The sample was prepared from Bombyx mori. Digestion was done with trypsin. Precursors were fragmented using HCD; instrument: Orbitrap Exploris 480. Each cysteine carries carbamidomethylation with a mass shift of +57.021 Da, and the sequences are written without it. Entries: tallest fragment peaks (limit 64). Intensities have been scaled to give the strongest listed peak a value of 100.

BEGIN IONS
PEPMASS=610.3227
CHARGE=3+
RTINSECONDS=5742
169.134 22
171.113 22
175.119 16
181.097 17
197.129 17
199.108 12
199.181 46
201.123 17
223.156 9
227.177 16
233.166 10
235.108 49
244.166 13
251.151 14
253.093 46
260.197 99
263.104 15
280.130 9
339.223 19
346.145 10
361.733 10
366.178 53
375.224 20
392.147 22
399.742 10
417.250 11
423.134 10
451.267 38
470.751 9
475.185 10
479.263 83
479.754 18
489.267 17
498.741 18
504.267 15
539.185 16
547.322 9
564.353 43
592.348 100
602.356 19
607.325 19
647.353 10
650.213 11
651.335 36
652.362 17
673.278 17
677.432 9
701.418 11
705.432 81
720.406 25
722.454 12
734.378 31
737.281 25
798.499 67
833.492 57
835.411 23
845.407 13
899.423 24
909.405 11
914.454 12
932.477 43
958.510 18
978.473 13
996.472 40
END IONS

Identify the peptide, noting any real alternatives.
LLDHILQPTM[Oxidation]FEDIK - near certain, 99%

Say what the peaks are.
m/z 260.20: y2 +IK
m/z 375.22: y3 +D
m/z 504.27: y4 +E
m/z 651.34: y5 +F
m/z 899.42: y7 +TM[Oxidation]
m/z 996.47: y8 +P
m/z 498.74: y8²⁺
m/z 227.18: b2 +LL
m/z 479.26: b4 +DH
m/z 592.35: b5 +I
m/z 705.43: b6 +L
m/z 833.49: b7 +Q
m/z 417.25: b7²⁺
m/z 734.38: y6-CH4SO
m/z 932.48: y8-CH4SO
m/z 978.47: y8-H2O
m/z 199.18: a2
m/z 451.27: a4
m/z 564.35: a5
m/z 677.43: a6
m/z 171.11: int PT-CO
m/z 181.10: int PT-H2O
m/z 199.11: int PT
m/z 223.16: int HI-CO
m/z 251.15: int HI
m/z 253.09: int DH
m/z 346.15: int PTM[Oxidation]
m/z 366.18: int LDH
m/z 392.15: int FED
m/z 539.19: int M[Oxidation]FED
m/z 737.28: int PTM[Oxidation]FED

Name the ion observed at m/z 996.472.
Peak m/z 996.472 -> y8: the last 8 residues (PTMFEDIK), charge 1+.

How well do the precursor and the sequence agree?
Referenced to the computed m/z of 610.3220, the error is +1.2 ppm.

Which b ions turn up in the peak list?
b2, b4, b5, b6 and b7.

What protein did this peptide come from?
Sex-specific storage-protein 1 (SP1, P09179), residues 47 to 61; it is shared, with other genes numbering 1.